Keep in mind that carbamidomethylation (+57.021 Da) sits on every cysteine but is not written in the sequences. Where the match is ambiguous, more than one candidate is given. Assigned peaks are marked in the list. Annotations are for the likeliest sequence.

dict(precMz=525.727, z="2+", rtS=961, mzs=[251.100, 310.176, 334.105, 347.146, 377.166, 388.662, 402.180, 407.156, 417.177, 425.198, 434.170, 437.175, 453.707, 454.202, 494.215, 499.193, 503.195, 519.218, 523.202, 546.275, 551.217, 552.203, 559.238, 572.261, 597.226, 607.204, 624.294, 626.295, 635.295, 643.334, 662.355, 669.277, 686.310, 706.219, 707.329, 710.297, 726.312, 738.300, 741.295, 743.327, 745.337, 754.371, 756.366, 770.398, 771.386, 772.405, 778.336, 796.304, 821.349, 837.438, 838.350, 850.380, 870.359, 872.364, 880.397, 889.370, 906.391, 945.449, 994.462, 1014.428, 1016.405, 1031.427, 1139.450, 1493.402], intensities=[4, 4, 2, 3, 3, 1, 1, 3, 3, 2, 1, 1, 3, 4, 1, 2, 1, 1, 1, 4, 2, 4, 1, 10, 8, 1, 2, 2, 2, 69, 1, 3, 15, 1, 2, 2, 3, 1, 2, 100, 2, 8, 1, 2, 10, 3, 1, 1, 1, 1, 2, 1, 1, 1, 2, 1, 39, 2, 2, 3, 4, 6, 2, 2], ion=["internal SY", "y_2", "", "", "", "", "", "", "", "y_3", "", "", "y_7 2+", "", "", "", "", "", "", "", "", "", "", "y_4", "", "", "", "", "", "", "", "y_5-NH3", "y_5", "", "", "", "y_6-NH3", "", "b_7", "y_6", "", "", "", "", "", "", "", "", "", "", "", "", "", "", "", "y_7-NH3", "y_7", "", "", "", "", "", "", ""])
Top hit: GSYGNFDYK, probability 99%
Molecular formula: C48H63N11O16; Monoisotopic mass: 1049.4454 Da; Share of listed intensity explained: 49%; Bonds covered: 6 of 8; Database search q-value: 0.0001; Protein match: Amino acid permease/ SLC12A domain-containing protein (PDIGIT_LOCUS14289, A0A9W4UVG5); Protein's organism: Periconia digitata; Order not shown by the fragments: G1-S2, Y8-K9

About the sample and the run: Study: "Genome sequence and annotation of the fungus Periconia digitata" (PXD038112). Sample source (organism): Periconia digitata. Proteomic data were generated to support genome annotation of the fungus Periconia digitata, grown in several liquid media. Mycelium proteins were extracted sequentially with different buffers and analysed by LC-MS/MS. Sample conditions: strain: Y3 (CNCM I-4278); material: mycelium. Proteins were cut into peptides with trypsin. The instrument in this experiment was timsTOF Pro.